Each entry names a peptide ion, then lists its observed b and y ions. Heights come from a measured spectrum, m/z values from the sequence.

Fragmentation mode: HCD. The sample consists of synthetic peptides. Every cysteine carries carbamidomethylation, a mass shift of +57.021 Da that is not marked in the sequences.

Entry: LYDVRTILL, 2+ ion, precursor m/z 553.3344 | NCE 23
BEGIN PEAKS
132.102  50 [y1]
245.186  49 [y2]
277.155  32 [b2]
431.245  29 [b7++]
487.787  18 [b8++]
829.514  100 [y7]
861.483  75 [b7]
974.567  52 [b8]
END PEAKS

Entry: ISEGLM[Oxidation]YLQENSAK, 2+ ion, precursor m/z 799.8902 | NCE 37
BEGIN PEAKS
147.113  43 [y1]
201.123  49 [b2]
218.150  38 [y2]
305.182  58 [y3]
330.166  3 [b3]
387.187  52 [b4]
395.209  1 [y7++]
419.225  99 [y4]
500.271  10 [b5]
548.267  98 [y5]
550.258  6 [y9++]
647.307  2 [b6]
676.326  98 [y6]
789.410  97 [y7]
810.370  4 [b7]
952.473  100 [y8]
1099.509  26 [y9]
1212.593  2 [y10]
1269.614  7 [y11]
1381.630  1 [b12]
1398.657  2 [y12]
1485.689  2 [y13]
END PEAKS

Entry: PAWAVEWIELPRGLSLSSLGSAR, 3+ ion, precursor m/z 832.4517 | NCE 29
BEGIN PEAKS
169.097  39 [b2]
175.119  5 [y1]
246.156  1 [y2]
355.176  42 [b3]
390.210  2 [y4]
426.214  64 [b4]
503.294  1 [y5]
525.282  22 [b5]
590.326  2 [y6]
602.344  2 [y12++]
650.870  27 [y13++]
654.325  17 [b6]
677.358  3 [y7]
707.412  26 [y14++]
724.888  1 [b12++]
771.934  37 [y15++]
790.442  2 [y8]
828.476  44 [y16++]
840.404  7 [b7]
877.474  3 [y9]
921.515  68 [y17++]
953.488  3 [b8]
986.037  100 [y18++]
1035.571  77 [y19++]
1047.579  2 [y11]
1071.089  73 [y20++]
1082.531  3 [b9]
1164.129  57 [y21++]
1195.615  2 [b10]
1199.647  21 [y22++]
END PEAKS

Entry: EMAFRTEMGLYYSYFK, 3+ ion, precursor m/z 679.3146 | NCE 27
BEGIN PEAKS
147.113  10 [y1]
261.090  7 [b2]
294.181  19 [y2]
332.127  2 [b3]
354.174  3 [y5++]
435.705  17 [y6++]
457.245  9 [y3]
544.277  37 [y4]
665.302  3 [b11++]
707.340  84 [y5]
779.374  11 [y12++]
852.908  20 [y13++]
865.387  8 [b7]
870.403  100 [y6]
888.427  86 [y14++]
953.947  7 [y15++]
983.487  9 [y7]
996.428  2 [b8]
1040.509  31 [y8]
1053.449  8 [b9]
1166.533  3 [b10]
1171.549  3 [y9]
END PEAKS

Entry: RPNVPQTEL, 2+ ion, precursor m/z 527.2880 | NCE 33
BEGIN PEAKS
132.102  17 [y1]
234.140  1 [b4++]
254.161  6 [b2]
261.145  3 [y2]
282.666  7 [b5++]
346.696  5 [b6++]
362.192  5 [y3]
368.204  7 [b3]
397.219  8 [b7++]
461.741  2 [b8++]
467.272  100 [b4]
490.251  1 [y4]
564.325  3 [b5]
587.304  10 [y5]
686.372  1 [y6]
692.384  53 [b6]
793.432  26 [b7]
922.474  21 [b8]
END PEAKS

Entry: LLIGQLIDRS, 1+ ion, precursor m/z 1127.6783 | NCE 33
BEGIN PEAKS
227.175  17 [b2]
262.151  100 [y2]
340.259  8 [b3]
377.178  5 [y3]
397.281  4 [b4]
490.262  4 [y4]
525.340  26 [b5]
603.346  4 [y5]
638.424  19 [b6]
731.405  2 [y6]
751.508  3 [b7]
788.426  5 [y7]
866.535  3 [b8]
901.510  3 [y8]
1022.636  16 [b9]
END PEAKS

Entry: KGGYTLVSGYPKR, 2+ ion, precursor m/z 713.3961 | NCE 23
BEGIN PEAKS
175.119  63 [y1]
400.267  31 [y3]
406.208  23 [b4]
507.256  14 [b5]
592.327  8 [y10++]
620.340  53 [b6]
620.352  53 [y5]
620.838  20 [y11++]
649.349  78 [y12++]
707.383  100 [y6]
719.409  60 [b7]
806.441  64 [b8]
806.452  64 [y7]
919.536  30 [y8]
1020.584  32 [y9]
1026.526  25 [b10]
1183.647  10 [y10]
1251.673  36 [b12]
1297.690  36 [y12]
END PEAKS

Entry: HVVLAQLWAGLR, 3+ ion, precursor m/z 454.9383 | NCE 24
BEGIN PEAKS
175.119  5 [y1]
208.634  1 [y4++]
237.135  7 [b2]
260.666  10 [b5++]
288.203  2 [y2]
301.674  12 [y5++]
324.695  12 [b6++]
336.203  9 [b3]
345.224  34 [y3]
358.216  4 [y6++]
381.237  6 [b7++]
416.262  82 [y4]
449.287  24 [b4]
474.277  4 [b8++]
509.795  1 [b9++]
520.324  35 [b5]
602.341  100 [y5]
648.383  68 [b6]
715.425  35 [y6]
761.467  45 [b7]
843.484  2 [y7]
947.546  1 [b8]
END PEAKS

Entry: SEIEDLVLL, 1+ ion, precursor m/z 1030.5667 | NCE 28
BEGIN PEAKS
217.082  14 [b2]
245.186  4 [y2]
330.166  25 [b3]
344.254  1 [y3]
459.209  16 [b4]
574.235  68 [b5]
687.320  100 [b6]
786.388  64 [b7]
899.472  13 [b8]
END PEAKS

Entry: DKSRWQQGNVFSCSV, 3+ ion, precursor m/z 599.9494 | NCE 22
BEGIN PEAKS
118.086  41 [y1]
205.118  72 [y2]
365.149  10 [y3]
673.834  44 [b11++]
717.350  43 [b12++]
797.365  100 [b13++]
840.881  100 [b14++]
841.907  21 [y14++]
END PEAKS

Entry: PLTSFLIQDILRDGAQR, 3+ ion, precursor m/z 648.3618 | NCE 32
BEGIN PEAKS
175.119  3 [y1]
211.144  21 [b2]
303.178  1 [y2]
312.192  7 [b3]
351.686  1 [y6++]
399.224  2 [b4]
431.236  9 [y4]
464.770  8 [y8++]
522.283  2 [y9++]
546.263  2 [y5]
586.313  6 [y10++]
642.855  14 [y11++]
659.376  1 [b6]
699.397  17 [y12++]
772.460  1 [b7]
772.931  17 [y13++]
816.447  32 [y14++]
866.971  100 [y15++]
923.513  23 [y16++]
928.532  2 [y8]
1043.559  1 [y9]
END PEAKS

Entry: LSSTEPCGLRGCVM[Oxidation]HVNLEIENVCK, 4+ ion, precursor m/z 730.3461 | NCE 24
BEGIN PEAKS
147.113  6 [y1]
201.123  39 [b2]
307.143  7 [y2]
518.246  5 [b5]
520.255  2 [y4]
649.297  5 [y5]
709.332  7 [b13++]
762.381  6 [y6]
800.895  4 [y13++]
801.046  72 [y20+++]
838.391  7 [b22+++]
844.060  18 [y21+++]
871.414  4 [b23+++]
877.743  26 [y22+++]
891.424  5 [y7]
906.754  100 [y23+++]
909.421  4 [y15++]
924.757  6 [b24+++]
935.764  68 [y24+++]
1118.551  12 [y9]
1201.066  5 [y20++]
END PEAKS

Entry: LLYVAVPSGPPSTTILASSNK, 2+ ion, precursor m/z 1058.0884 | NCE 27
BEGIN PEAKS
227.175  5 [b2]
261.156  1 [y2]
348.188  2 [y3]
390.239  12 [b3]
435.220  3 [y4]
489.307  8 [b4]
506.257  3 [y5]
560.344  42 [b5]
608.333  1 [y12++]
619.341  3 [y6]
659.413  21 [b6]
728.886  13 [y15++]
732.425  1 [y7]
778.420  5 [y16++]
833.473  1 [y8]
900.519  1 [b9]
934.520  1 [y9]
1118.605  1 [y11]
1215.658  8 [y12]
1272.679  5 [y13]
1359.711  3 [y14]
1456.764  100 [y15]
1555.833  5 [y16]
1626.870  4 [y17]
1725.938  1 [y18]
END PEAKS

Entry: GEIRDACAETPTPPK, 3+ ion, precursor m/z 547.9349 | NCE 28
BEGIN PEAKS
147.113  6 [y1]
171.113  5 [y3++]
187.071  16 [b2]
244.166  12 [y2]
270.163  28 [y5++]
286.145  1 [b5++]
300.155  2 [b3]
320.687  13 [y6++]
321.664  5 [b6++]
341.218  100 [y3]
401.679  14 [b7++]
420.727  1 [y8++]
437.198  16 [b8++]
442.266  9 [y4]
456.257  7 [b4]
500.742  3 [y9++]
501.719  13 [b9++]
536.261  9 [y10++]
539.319  60 [y5]
552.243  20 [b10++]
571.283  5 [b5]
600.769  1 [b11++]
640.366  51 [y6]
642.321  28 [b6]
651.293  2 [b12++]
671.825  9 [y12++]
728.367  27 [y13++]
748.346  1 [b14++]
769.409  32 [y7]
802.351  29 [b7]
840.446  22 [y8]
873.388  29 [b8]
1000.477  2 [y9]
1002.431  25 [b9]
1103.479  12 [b10]
1301.579  1 [b12]
END PEAKS